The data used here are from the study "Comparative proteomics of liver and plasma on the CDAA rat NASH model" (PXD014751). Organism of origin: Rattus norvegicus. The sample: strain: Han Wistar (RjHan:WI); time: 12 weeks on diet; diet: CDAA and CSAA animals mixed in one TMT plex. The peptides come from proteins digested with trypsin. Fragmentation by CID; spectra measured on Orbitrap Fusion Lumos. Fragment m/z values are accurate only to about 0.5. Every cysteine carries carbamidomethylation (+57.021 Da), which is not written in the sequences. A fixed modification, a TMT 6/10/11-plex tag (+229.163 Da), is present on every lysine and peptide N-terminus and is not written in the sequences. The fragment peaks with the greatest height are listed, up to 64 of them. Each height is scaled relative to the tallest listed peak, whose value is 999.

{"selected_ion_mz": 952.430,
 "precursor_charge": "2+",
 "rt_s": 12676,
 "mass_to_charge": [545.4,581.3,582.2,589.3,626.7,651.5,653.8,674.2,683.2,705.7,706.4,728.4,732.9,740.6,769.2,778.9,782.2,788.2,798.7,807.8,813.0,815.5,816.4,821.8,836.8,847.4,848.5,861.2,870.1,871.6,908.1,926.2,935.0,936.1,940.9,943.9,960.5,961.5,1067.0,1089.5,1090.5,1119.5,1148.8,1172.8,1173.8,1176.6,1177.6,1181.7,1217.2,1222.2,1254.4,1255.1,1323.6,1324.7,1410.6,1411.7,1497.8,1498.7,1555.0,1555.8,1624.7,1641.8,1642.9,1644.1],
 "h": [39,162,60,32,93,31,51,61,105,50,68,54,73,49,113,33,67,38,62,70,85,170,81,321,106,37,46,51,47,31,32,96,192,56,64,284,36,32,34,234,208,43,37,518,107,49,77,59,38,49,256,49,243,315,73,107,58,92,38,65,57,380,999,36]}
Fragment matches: b13+ 1641.8, b9+ 1323.6, b7+ 1089.5, y8+ 815.5, y6+ 581.3, y8+ isotope 816.4, b10+ 1410.6, y6+ isotope 582.2, b13-NH3+ 1624.7, y7+ 728.4, b8+ 1176.6, b5+ 847.4, b6+ 960.5
Candidate sequences:
1. EVCDNLESFSSGSPF, 0.99
Modified residues: only the fixed ones
Molecular formula: C79[13C]4H123N18[15N]O30S
Bond coverage: 7 of 14
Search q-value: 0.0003
Protein: Ectonucleoside triphosphate diphosphohydrolase 5 (Entpd5, Q6P6S9)
Position in protein: 360-374
Protein's organism: Rattus norvegicus
Specificity: one end was not made by the enzyme
Order taken from the database: E1-N5, S11-S13, P14-F15